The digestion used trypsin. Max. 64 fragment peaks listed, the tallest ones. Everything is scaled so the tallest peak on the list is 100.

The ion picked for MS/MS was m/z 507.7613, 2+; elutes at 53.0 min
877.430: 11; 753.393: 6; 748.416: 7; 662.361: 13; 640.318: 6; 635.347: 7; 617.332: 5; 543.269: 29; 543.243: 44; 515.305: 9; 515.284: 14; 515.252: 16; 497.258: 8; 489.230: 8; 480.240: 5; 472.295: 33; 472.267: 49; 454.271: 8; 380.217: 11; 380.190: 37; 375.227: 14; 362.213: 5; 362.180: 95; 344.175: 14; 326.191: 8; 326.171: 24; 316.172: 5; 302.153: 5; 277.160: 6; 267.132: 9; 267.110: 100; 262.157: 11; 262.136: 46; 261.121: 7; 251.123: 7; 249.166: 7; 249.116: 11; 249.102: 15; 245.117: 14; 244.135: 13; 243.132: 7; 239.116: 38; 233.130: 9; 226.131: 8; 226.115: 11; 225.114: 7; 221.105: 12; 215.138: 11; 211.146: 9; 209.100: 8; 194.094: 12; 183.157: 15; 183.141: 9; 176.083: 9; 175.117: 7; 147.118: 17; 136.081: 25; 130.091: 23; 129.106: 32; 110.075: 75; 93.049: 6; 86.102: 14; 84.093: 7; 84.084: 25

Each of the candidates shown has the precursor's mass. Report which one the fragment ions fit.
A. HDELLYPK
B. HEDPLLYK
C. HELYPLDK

Result: C, HELYPLDK.

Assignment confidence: 0.90
Identified fragments: a2 (239.116); y2-NH3 (245.117); b2-H2O (249.102); y2 (262.136); b2 (267.110); int. PLD (326.171); b3-H2O (362.180); y3 (375.227); b3 (380.190); y4-H2O (454.271); y5-H2O (617.332); y5 (635.347); b5 (640.318); y6 (748.416); b6 (753.393)